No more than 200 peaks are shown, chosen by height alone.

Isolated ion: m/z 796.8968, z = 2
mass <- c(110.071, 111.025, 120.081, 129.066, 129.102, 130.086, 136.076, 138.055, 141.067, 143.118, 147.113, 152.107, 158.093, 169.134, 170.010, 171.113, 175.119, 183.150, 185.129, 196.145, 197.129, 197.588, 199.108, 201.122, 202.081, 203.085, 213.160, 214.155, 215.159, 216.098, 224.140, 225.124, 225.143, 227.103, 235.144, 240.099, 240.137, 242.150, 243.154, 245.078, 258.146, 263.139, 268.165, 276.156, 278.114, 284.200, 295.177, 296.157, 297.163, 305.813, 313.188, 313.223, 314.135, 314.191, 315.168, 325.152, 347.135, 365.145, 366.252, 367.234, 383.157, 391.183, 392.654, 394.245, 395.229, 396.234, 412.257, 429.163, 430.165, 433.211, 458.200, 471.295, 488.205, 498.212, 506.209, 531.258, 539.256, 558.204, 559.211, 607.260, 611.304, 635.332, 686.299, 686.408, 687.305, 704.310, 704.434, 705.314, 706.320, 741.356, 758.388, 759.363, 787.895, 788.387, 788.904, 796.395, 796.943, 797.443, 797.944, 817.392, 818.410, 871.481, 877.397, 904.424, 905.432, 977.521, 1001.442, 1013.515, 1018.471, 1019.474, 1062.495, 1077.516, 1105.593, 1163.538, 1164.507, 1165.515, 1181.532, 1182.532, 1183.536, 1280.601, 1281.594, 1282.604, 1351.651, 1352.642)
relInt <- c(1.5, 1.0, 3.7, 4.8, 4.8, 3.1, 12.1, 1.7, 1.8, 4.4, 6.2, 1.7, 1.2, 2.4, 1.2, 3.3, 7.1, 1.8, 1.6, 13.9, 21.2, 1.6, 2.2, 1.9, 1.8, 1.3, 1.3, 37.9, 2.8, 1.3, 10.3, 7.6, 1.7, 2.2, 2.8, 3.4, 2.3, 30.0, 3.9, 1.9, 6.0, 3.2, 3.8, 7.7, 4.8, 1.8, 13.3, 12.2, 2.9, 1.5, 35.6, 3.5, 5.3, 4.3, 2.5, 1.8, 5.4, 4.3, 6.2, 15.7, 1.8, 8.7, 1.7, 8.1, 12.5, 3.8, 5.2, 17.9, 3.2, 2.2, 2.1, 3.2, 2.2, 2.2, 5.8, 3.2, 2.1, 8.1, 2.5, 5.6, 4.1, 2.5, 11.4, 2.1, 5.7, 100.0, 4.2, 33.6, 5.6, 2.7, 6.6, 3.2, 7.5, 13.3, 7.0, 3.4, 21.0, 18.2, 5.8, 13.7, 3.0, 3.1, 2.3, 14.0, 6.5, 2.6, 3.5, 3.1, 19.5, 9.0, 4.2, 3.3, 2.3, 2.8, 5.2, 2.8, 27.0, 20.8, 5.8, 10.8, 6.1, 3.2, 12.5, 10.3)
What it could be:
1. QLAVYNSLPTDDEK (99%)
PTMs: none; Matched intensity: 74%; Measured neutral mass: 1591.779 Da; Order not fixed by the main ion series: Q1-L2
Explained peaks: 129.102 = y1-H2O, 130.086 = y1-NH3, 136.076 = imm Y, 143.118 = int(AV-CO), 147.113 = y1, 171.113 = int(AV), 185.129 = int(LA), 199.108 = int(PT), 201.122 = int(SL), 202.081 = int(NS), 214.155 = a2, 215.159 = a2 isotope, 224.140 = b2-H2O, 225.124 = b2-NH3, 225.143 = b2-H2O isotope, 235.144 = int(VY-CO), 242.150 = b2, 243.154 = b2 isotope, 245.078 = int(DE), 258.146 = y2-H2O, 263.139 = int(VY), 276.156 = y2, 278.114 = int(YN), 284.200 = int(LAV), 295.177 = b3-H2O, 296.157 = b3-NH3, 297.163 = b3-NH3 isotope, 313.188 = b3, 314.135 = int(PTD), 314.191 = b3 isotope, 315.168 = int(NSL), 347.135 = int(YNS-H2O), 365.145 = int(YNS), 391.183 = y3, 394.245 = b4-H2O, 395.229 = b4-NH3, 396.234 = b4-NH3 isotope, 412.257 = b4, 429.163 = int(PTDD), 430.165 = int(PTDD) isotope, 488.205 = y4-H2O, 506.209 = y4, 558.204 = int(PTDDE), 559.211 = int(PTDDE) isotope, 607.260 = y5, 686.299 = y6-H2O, 687.305 = y6-H2O isotope, 704.310 = y6, 705.314 = y6 isotope, 706.320 = y6 2nd isotope, 758.388 = b7-H2O, 759.363 = b7-NH3, 787.895 = prec-H2O++, 788.387 = prec-NH3++, 817.392 = y7, 904.424 = y8, 905.432 = y8 isotope, 1001.442 = y9-NH3, 1018.471 = y9, 1019.474 = y9 isotope, 1164.507 = y10-NH3, 1165.515 = y10-NH3 isotope, 1181.532 = y10, 1182.532 = y10 isotope, 1183.536 = y10 2nd isotope, 1280.601 = y11, 1281.594 = y11 isotope, 1282.604 = y11 2nd isotope, 1351.651 = y12

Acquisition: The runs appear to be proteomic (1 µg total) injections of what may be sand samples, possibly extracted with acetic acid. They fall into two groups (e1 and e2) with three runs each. Protease for the digest: trypsin. The method of fragmentation was HCD.